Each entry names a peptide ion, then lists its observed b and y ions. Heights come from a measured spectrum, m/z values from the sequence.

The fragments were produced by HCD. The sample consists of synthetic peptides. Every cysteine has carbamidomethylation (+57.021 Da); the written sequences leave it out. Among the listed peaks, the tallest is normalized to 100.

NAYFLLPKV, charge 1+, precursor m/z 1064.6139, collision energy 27
246.181	4	y2
343.234	75	y3
349.151	28	b3
456.318	31	y4
496.219	46	b4
569.402	16	y5
609.303	100	b5
716.471	9	y6
722.387	66	b6
879.534	5	y7

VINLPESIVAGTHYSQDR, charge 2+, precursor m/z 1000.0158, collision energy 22
175.119	19	y1
213.160	7	b2
290.146	6	y2
327.203	73	b3
440.287	40	b4
505.237	19	y4
666.382	4	b6
668.300	12	y5
753.414	11	b7
780.376	71	y14++
805.359	18	y6
836.918	21	y15++
866.498	17	b8
893.940	54	y16++
906.406	12	y7
950.482	9	y17++
963.428	47	y8
965.567	16	b9
1034.465	48	y9
1036.604	12	b10
1133.533	35	y10
1246.617	9	y11
1331.732	5	b13
1333.650	11	y12
1462.692	6	y13
1494.795	6	b14
1559.745	100	y14
1581.827	5	b15
1824.913	8	b17

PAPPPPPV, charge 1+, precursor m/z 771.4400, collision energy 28
169.097	2	b2
215.139	6	y2
266.150	5	b3
312.192	21	y3
363.203	12	b4
409.245	75	y4
460.255	7	b5
506.297	70	y5
557.308	2	b6
603.350	100	y6
674.387	3	y7

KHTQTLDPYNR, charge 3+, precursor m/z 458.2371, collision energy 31
175.119	4	y1
266.161	6	b2
275.143	22	y4++
289.162	6	y2
298.661	2	b5++
355.203	1	b6++
367.209	3	b3
412.717	4	b7++
452.225	18	y3
495.267	2	b4
549.278	100	y4
596.315	7	b5
664.305	15	y5
709.399	2	b6
777.389	2	y6
824.426	3	b7
878.437	1	y7

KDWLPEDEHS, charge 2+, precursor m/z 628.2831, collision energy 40
243.109	89	y2
244.129	45	b2
357.140	2	y6++
372.151	22	y3
430.208	17	b3
487.178	24	y4
543.293	16	b4
616.221	9	y5
713.274	100	y6
826.358	11	y7
884.415	5	b7
1012.437	3	y8
1013.457	4	b8
1127.464	3	y9

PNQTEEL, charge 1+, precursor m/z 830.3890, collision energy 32
132.102	6	y1
212.103	91	b2
261.145	5	y2
340.162	100	b3
441.209	38	b4
570.252	30	b5
619.293	7	y5
699.294	29	b6

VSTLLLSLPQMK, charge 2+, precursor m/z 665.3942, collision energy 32
147.113	4	y1
187.108	4	b2
278.153	9	y2
288.155	8	b3
401.239	7	b4
406.212	2	y3
503.265	100	y4
514.324	6	b5
616.349	17	y5
627.408	1	b6
703.381	49	y6
816.465	60	y7
929.549	39	y8
1042.633	9	y9
1143.681	4	y10
1230.713	3	y11

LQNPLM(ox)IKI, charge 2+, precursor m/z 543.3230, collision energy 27
132.102	19	y1
242.150	88	b2
260.197	12	y2
356.193	19	b3
477.776	12	b8++
520.316	12	y4
730.453	56	y6
844.496	100	y7

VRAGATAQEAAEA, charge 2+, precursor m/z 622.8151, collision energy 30
219.098	17	y2
256.177	4	b2
290.135	10	y3
314.182	4	b7++
327.214	2	b3
361.172	3	y4
378.212	23	b8++
384.235	1	b4
442.733	100	b9++
455.272	7	b5
478.251	76	b10++
490.214	2	y5
513.770	20	b11++
556.320	11	b6
578.291	7	b12++
627.357	24	b7
755.416	34	b8
884.458	39	b9
955.496	42	b10
1026.533	54	b11
1155.575	1	b12

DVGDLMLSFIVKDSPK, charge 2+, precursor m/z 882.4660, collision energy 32
147.113	8	y1
215.103	37	b2
244.166	25	y2
272.124	14	b3
331.198	22	y3
387.151	58	b4
446.225	8	y4
500.235	39	b5
510.790	4	y9++
567.332	6	y10++
574.320	29	y5
631.276	28	b6
632.852	9	y11++
673.388	26	y6
689.394	21	y12++
744.360	9	b7
746.908	8	y13++
775.418	31	y14++
786.472	21	y7
824.953	8	y15++
831.392	5	b8
933.540	34	y8
978.460	2	b9
1020.572	100	y9
1091.544	3	b10
1133.656	76	y10
1190.613	4	b11
1264.697	53	y11
1377.781	15	y12
1433.734	3	b13
1492.808	4	y13
1520.766	8	b14
1549.829	17	y14

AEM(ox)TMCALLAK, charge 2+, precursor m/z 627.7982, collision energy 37
147.113	77	y1
201.087	91	b2
218.150	100	y2
331.234	77	y3
338.197	4	y6++
348.122	23	b3
403.717	5	y7++
444.318	42	y4
449.170	9	b4
515.355	48	y5
580.211	1	b5
675.386	85	y6
806.426	59	y7
811.278	3	b7
907.474	44	y8
1054.509	6	y9